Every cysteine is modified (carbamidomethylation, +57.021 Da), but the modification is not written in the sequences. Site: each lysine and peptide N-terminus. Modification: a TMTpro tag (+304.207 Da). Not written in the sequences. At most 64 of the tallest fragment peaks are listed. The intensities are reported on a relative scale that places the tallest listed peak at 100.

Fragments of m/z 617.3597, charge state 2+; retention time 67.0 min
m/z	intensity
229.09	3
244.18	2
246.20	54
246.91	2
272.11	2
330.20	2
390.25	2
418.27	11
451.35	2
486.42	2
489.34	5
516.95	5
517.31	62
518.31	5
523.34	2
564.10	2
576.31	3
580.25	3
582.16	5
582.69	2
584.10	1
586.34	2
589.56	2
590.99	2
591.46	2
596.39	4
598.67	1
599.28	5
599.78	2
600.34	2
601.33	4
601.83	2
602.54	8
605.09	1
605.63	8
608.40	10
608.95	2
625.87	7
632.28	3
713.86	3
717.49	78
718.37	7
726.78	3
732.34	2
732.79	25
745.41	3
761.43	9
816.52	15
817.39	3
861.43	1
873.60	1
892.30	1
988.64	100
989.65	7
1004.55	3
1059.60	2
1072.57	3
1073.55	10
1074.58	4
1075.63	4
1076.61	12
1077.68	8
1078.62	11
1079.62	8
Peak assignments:
* 229.09 = y2-NH3+
* 246.20 = y2+
* 418.27 = y4+ or b1+
* 489.34 = b2+
* 517.31 = y5+
* 518.31 = y5+ isotope
* 602.54 = b3+
* 608.40 = precursor-H2O++
* 632.28 = y6+
* 717.49 = b4+
* 718.37 = b4+ isotope
* 745.41 = y7+
* 816.52 = b5+ or y8+
* 873.60 = b6+
* 988.64 = b7+
* 989.65 = b7+ isotope
* 1059.60 = b8+
Best candidate: LAIDVGDAR
ID confidence: high, 99%
Other contenders: n/a
Elemental formula: C47[13C]7H93N13[15N]2O17; Theoretical neutral mass: 1232.7049 Da; Mass error: -0.1 ppm; Bond coverage: 6 of 8; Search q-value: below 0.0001

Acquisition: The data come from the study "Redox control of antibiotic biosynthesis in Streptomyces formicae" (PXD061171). Taxonomy: Streptomyces formicae. The sample: material: whole-cell biomass; medium: SFM agar; time: 5 days growth. Proteolysis: trypsin. These are CID spectra acquired on Orbitrap Eclipse. Fragment m/z values are accurate only to about 0.5.